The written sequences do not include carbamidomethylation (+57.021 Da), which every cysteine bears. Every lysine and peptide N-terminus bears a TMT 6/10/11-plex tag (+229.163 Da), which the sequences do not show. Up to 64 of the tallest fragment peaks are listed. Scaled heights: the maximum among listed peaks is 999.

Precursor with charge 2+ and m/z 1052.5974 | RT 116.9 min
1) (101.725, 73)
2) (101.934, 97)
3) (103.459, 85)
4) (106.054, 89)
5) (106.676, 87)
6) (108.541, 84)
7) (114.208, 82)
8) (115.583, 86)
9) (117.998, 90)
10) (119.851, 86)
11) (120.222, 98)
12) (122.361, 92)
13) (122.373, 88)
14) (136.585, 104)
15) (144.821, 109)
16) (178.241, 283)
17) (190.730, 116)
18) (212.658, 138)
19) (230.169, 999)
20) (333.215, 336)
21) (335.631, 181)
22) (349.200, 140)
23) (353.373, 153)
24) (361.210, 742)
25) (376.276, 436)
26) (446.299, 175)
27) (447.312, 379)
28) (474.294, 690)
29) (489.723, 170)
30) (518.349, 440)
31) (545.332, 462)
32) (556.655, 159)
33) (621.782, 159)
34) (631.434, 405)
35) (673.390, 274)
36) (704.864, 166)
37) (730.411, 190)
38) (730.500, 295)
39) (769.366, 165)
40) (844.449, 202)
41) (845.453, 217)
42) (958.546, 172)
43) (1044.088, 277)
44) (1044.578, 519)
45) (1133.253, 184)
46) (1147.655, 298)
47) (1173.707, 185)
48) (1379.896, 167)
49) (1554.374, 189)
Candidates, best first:
* MIAQGNLSNTDVLAAK (0.99)
Mods: only the fixed ones
Formula: C85[13C]8H160N22[15N]2O28S
Monoisotopic mass: 2103.1764 Da
Error: +1.8 ppm
Intensity explained: 64%
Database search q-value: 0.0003
From protein: Ubiquinol-cytochrome c reductase core protein 2 (UQCRC2, A0ABI7YQ76)
Protein positions: 360-375
Species: Felis catus
Neutral mass: 2103.180 Da
Fragment matches:
  230.169 intact tag
  361.210 b1
  474.294 b2
  1044.578 b8
  545.332 b3
  518.349 y3
  376.276 y1
  631.434 y4
  447.312 y2
  333.215 a1
  1147.655 y9
  730.500 y5
  1044.088 p-NH3++
  673.390 b4
  845.453 b6 M+1
  844.449 b6
  730.411 b5
  446.299 a2

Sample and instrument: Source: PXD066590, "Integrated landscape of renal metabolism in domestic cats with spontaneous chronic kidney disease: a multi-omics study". Organism of origin: Felis catus. The sample: material: kidney cortex. The proteins had been digested by trypsin. Instrument used: Orbitrap Fusion Lumos.